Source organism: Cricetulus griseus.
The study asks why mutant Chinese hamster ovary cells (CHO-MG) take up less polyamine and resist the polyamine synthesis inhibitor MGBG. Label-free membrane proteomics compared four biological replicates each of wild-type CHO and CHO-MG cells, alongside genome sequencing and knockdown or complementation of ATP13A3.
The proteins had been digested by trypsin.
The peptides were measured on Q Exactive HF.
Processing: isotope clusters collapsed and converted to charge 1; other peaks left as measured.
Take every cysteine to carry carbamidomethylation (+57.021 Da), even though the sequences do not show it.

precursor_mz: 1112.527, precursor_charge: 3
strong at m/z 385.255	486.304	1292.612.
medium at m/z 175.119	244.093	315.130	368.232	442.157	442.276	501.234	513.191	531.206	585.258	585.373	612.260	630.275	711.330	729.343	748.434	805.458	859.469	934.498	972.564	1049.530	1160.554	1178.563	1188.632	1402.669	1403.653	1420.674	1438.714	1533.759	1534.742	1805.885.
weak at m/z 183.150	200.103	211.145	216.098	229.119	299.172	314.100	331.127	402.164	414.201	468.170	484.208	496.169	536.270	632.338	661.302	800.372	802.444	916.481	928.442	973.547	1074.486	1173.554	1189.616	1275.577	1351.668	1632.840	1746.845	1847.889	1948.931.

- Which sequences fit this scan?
  1. ESDQAVVAQDVNMTTNVLQNEDEGYVTPLR (0.99)

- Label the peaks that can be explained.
  175.12 (y1) | 183.15 (internal PL-CO) | 200.10 (internal QA) | 211.15 (internal PL) | 216.10 (internal TN) | 244.09 (internal DQ) | 299.17 (internal QAV) | 314.10 (b3-H2O) | 315.13 (internal DQA) | 331.13 (internal SDQ) | 368.23 (y3-NH3) | 385.26 (y3) | 402.16 (internal SDQA) | 414.20 (internal DQAV) | 442.16 (b4-H2O) | 486.30 (y4) | 513.19 (b5-H2O) | 531.21 (b5) | 585.37 (y5) | 612.26 (b6-H2O) | 630.28 (b6) | 711.33 (b7-H2O) | 729.34 (b7) | 748.43 (y6) | 800.37 (b8) | 805.46 (y7) | 916.48 (y8-H2O) | 928.44 (b9) | 934.50 (y8) | 1049.53 (y9) | 1160.55 (y10-H2O) | 1178.56 (y10) | 1275.58 (y11-NH3) | 1292.61 (y11) | 1402.67 (y12-H2O) | 1403.65 (y12-NH3) | 1420.67 (y12) | 1438.71 (y26++) | 1533.76 (y13) | 1632.84 (y14) | 1746.85 (y15) | 1847.89 (y16)

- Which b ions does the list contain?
  b5, b6, b7, b8 and b9.

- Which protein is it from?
  Condensin complex subunit 3 isoform X1 (Ncapg, A0A9J7EZH4), residues 897 to 926; number of other genes with the same peptide: 2.